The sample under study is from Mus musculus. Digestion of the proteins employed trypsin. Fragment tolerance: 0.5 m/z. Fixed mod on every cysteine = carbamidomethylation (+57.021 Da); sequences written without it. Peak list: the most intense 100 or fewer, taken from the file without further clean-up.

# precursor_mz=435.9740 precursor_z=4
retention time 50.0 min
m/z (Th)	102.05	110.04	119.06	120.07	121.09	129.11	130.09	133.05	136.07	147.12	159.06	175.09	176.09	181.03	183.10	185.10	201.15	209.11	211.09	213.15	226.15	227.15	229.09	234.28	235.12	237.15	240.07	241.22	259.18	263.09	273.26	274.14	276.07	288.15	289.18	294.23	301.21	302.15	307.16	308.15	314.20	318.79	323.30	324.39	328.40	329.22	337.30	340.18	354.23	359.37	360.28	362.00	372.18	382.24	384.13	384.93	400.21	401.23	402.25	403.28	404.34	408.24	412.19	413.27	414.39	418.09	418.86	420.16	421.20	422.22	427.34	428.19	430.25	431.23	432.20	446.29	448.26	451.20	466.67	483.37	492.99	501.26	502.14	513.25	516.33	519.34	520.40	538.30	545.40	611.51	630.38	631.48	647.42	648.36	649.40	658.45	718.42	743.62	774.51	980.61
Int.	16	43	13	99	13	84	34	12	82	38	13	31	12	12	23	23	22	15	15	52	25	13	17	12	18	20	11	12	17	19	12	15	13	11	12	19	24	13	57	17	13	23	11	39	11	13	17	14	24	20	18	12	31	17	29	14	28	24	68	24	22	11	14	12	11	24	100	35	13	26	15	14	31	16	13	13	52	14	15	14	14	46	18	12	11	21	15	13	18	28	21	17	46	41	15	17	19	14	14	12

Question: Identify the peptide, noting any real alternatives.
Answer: TYHVYPDFAPQKFK
Confidence: almost certain
Other candidates: none in contention

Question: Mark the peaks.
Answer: 120.07 Imm-F | 129.11 y1-H2O | 136.07 Imm-Y | 402.25 b3 | 501.26 b4 | 647.42 y5 | 110.04 Imm-H | 324.39 y5++ | 147.12 y1 | 422.22 y3 | 403.28 b3 13C | 630.38 y5-NH3 | 237.15 a2 | 718.42 y6 | 294.23 y2 | 502.14 b4 13C | 980.61 y8

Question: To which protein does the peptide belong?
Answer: Zinc fingers and homeoboxes protein 2 (Zhx2, Q8C0C0), residues 521 to 534.